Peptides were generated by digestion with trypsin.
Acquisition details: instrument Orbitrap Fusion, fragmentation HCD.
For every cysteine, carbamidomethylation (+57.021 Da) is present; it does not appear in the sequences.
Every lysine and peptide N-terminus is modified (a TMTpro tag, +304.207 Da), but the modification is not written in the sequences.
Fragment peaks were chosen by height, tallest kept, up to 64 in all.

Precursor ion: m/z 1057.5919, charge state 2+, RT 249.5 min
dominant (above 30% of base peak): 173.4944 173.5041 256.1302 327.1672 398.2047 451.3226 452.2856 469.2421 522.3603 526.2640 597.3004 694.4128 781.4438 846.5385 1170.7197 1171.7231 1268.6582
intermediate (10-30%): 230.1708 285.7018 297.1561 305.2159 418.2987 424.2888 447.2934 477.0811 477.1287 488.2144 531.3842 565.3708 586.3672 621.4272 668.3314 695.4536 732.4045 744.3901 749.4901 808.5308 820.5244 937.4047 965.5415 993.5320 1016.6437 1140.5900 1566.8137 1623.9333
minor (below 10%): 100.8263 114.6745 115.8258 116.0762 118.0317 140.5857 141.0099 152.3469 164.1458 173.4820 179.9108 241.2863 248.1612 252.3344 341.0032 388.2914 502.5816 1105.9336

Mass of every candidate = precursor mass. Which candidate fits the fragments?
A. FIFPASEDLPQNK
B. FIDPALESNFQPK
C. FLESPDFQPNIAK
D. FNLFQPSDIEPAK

Final answer: C, FLESPDFQPNIAK. The counts of b and y ions that match are 3 for A, 4 for B, 11 for C and 3 for D.

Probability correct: 99%
Ion assignments:
ion	m/z
y1+	451.3226
y2+	522.3603
y4+	749.4901
y5+	846.5385
b1+	452.2856
b2+	565.3708
b3+	694.4128
b4+	781.4438
b6+	993.5320
b7+	1140.5900
b8+	1268.6582
a1+	424.2888
internal-PDFQ	488.2144
whole tag	305.2159